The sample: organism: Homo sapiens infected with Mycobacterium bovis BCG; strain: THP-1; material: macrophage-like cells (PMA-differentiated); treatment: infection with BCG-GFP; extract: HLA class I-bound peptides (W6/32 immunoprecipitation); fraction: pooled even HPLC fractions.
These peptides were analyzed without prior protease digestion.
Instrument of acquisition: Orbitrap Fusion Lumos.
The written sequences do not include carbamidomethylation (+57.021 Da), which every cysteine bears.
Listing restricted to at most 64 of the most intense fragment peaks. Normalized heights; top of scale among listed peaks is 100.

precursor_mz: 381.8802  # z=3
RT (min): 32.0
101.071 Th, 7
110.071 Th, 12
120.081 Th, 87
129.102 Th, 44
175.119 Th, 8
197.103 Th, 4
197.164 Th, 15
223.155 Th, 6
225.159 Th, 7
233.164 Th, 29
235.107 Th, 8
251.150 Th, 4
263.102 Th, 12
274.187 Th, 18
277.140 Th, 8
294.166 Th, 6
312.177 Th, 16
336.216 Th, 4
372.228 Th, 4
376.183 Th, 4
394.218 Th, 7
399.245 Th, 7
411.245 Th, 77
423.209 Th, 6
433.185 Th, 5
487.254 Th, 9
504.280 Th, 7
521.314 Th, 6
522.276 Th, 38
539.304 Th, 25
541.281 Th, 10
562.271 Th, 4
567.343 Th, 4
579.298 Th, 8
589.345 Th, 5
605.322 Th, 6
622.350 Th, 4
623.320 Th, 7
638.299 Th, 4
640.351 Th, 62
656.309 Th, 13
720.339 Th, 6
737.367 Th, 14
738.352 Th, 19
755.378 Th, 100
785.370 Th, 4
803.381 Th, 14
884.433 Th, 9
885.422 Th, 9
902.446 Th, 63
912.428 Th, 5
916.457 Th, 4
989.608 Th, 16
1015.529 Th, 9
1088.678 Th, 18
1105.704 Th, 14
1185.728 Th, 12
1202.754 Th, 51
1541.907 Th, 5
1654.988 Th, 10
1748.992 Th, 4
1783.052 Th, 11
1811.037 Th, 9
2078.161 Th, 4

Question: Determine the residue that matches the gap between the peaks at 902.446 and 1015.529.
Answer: The residue matching the gap of 113.083 is leucine or isoleucine (L/I), residue mass 113.084.

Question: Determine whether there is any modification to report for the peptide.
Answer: Modifications to report: none.

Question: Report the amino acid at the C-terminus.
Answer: Valine [V].

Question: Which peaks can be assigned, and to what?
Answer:
y2 +RV 274.19
y3 +H 411.25
y4 +Q 539.30
y5 +T 640.35
y6 +D 755.38
y7 +F 902.45
y8 +L 1015.53
b4 504.28
b5 +T 605.32
y3-NH3 394.22
y4-NH3 522.28
y5-NH3 623.32
y6-H2O 737.37
y6-NH3 738.35
y7-H2O 884.43
y7-NH3 885.42
b2-NH3 225.16
b3-NH3 372.23
b4-NH3 487.25
b5-H2O(2+) 294.17
int(FD-CO) 235.11
int(FD) 263.10
int(LFD) 376.18
imm. Q 101.07
imm. H 110.07
imm. F 120.08

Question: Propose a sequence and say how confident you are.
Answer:
#1 KLFDTQHRV | secure, 99%

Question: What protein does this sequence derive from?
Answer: tRNA wybutosine-synthesizing protein 2 homolog (TRMT12, Q53H54, Homo sapiens), residues 41 to 49.